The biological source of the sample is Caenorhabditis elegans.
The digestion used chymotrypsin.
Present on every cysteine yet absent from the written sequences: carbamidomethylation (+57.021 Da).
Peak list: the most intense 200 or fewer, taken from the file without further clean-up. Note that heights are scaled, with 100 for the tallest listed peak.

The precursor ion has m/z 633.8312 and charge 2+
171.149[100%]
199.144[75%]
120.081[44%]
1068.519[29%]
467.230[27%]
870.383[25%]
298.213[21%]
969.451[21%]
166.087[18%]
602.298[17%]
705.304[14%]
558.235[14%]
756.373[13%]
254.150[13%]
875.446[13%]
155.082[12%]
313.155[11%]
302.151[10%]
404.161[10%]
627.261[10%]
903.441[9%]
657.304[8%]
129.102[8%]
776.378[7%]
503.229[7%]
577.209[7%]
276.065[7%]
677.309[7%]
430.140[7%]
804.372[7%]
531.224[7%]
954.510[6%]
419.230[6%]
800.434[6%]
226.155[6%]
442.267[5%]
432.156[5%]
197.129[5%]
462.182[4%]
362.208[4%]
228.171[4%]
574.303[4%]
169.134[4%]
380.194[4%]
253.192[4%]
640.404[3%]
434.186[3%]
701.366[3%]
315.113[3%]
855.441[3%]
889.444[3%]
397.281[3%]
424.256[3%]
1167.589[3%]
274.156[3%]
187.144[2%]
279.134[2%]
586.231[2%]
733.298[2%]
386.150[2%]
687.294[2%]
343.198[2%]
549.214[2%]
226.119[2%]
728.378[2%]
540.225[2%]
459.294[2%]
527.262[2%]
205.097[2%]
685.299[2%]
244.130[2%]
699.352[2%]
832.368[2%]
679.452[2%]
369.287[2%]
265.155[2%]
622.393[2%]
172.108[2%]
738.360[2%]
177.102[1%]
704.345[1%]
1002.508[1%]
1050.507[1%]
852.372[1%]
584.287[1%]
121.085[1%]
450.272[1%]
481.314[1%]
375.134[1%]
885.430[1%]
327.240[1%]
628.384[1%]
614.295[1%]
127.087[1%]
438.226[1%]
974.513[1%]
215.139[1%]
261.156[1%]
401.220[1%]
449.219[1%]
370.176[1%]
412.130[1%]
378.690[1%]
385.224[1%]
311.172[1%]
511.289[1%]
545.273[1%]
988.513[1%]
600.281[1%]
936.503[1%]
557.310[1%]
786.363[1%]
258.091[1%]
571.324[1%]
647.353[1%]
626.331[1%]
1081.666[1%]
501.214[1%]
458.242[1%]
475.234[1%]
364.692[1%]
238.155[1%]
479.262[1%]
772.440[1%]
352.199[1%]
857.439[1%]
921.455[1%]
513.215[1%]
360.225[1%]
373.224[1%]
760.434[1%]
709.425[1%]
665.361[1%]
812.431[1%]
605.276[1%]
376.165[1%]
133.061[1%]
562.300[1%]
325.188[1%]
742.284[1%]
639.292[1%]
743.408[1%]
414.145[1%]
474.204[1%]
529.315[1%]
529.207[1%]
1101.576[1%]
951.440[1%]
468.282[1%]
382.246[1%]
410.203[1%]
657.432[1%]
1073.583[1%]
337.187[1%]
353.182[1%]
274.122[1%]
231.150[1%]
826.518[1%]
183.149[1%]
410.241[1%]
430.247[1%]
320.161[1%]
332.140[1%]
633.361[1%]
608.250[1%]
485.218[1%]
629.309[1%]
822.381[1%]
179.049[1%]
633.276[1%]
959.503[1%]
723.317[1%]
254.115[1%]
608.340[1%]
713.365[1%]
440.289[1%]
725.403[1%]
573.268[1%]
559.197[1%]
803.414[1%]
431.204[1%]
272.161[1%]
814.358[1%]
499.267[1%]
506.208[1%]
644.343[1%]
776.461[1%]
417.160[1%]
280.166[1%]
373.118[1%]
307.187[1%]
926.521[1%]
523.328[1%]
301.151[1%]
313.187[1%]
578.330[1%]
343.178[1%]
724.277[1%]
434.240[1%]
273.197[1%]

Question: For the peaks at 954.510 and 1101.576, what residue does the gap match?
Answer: The interval measures 147.066 and matches phenylalanine (F), residue mass 147.068.

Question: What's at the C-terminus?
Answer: F, that is, phenylalanine.

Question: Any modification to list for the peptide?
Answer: Modifications to report: none.

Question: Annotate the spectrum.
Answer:
y1 +F 166.087
y2 +F 313.155
y3 +G 370.176
y4 +P 467.230
y5 +C 627.261
y6 +D 742.284
y7 +K 870.383
y8 +V 969.451
y9 +V 1068.519
y10 +V 1167.589
b2 +VV 199.144
b3 +V 298.213
b4 +V 397.281
b6 +KD 640.404
b7 +C 800.434
b9 +PG 954.510
b10 +F 1101.576
y4-H2O 449.219
y6-H2O 724.277
y7-H2O 852.372
y8-H2O 951.440
y9-H2O 1050.507
b6-H2O 622.393
b9-H2O 936.503
a2 171.149
a4 369.287
a7 772.440
a10 1073.583
internal PG-CO 127.087
internal PG 155.082
internal GF-CO 177.102
internal GF 205.097
internal VK 228.171
internal KD 244.130
internal CP 258.091
internal DC 276.065
internal PGF 302.151
internal CPG 315.113
internal VVK 327.240
internal VKD 343.198
internal DCP 373.118
internal KDC 404.161
internal DCPG 430.140
internal VVKD 442.267
internal CPGF 462.182
internal KDCP 501.214
internal VKDC 503.229
Imm-F 120.081
Imm-F isotope 121.085

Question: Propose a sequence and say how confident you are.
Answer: VVVVKDCPGFF, probability 99%

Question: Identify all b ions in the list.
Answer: b2, b3, b4, b6, b7, b9 and b10.

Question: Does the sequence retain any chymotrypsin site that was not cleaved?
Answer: Cleavage was missed after F10, for a total of 1.